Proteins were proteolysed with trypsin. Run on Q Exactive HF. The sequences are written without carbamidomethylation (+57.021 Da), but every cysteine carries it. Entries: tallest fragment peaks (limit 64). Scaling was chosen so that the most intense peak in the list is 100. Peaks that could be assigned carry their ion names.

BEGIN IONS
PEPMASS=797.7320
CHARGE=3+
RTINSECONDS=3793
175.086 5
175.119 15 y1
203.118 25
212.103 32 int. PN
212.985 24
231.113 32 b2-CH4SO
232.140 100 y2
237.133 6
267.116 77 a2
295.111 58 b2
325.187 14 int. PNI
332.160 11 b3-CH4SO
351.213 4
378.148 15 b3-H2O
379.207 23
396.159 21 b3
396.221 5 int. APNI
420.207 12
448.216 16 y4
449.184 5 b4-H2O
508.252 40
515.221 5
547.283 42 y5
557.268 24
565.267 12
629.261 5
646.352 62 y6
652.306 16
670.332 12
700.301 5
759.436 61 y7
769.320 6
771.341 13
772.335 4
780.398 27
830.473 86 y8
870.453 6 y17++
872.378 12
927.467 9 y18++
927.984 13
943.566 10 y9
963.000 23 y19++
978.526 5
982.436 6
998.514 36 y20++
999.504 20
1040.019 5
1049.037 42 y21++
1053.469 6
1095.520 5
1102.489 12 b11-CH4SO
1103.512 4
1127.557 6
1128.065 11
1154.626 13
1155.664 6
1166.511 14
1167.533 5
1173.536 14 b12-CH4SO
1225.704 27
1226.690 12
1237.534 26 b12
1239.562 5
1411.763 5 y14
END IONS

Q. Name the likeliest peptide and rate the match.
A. {"M(+15.99)FTAANGDRADAPNIAIVVTDGR": "99%"}

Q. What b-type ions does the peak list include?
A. b2, b3 and b12.

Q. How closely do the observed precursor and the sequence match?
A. Compared with the calculated m/z (797.7289), the error amounts to +3.9 ppm.

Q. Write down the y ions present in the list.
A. y1, y2, y4, y5, y6, y7, y8, y9, y14, y17, y18, y19, y20 and y21.